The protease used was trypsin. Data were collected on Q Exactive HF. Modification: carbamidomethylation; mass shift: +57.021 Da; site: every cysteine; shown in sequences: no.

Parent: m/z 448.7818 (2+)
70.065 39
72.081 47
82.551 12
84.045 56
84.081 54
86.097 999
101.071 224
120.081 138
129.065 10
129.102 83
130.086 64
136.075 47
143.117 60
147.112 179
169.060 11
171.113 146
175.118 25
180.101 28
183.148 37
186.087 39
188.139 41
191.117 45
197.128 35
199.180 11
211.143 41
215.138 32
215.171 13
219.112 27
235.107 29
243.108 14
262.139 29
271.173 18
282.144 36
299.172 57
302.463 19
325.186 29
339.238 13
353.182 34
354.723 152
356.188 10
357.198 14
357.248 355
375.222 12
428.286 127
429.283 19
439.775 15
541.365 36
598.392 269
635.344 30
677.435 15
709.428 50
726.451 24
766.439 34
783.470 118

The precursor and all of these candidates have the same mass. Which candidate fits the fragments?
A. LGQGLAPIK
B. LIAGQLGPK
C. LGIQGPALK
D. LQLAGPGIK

LGQGLAPIK, labeled A. Matched b and y fragment ions: 10 for A, 2 for B, 5 for C and 2 for D.

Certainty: confident
Assignments: {"86.097": "imm. L/I", "357.248": "y3", "598.392": "y6", "101.071": "imm. Q", "147.112": "y1", "171.113": "b2", "428.286": "y4", "783.470": "y8", "129.102": "y1-H2O", "130.086": "y1-NH3", "143.117": "a2", "299.172": "b3", "84.045": "imm. Q-NH3", "84.081": "imm. K-NH3", "709.428": "y7-NH3", "211.143": "int PI", "70.065": "imm. P", "186.087": "int GQ", "183.148": "int PI-CO", "282.144": "b3-NH3", "541.365": "y5", "766.439": "y8-NH3", "726.451": "y7", "271.173": "a3", "439.775": "p-H2O²⁺", "243.108": "int GQG", "339.238": "y3-H2O", "356.188": "b4"}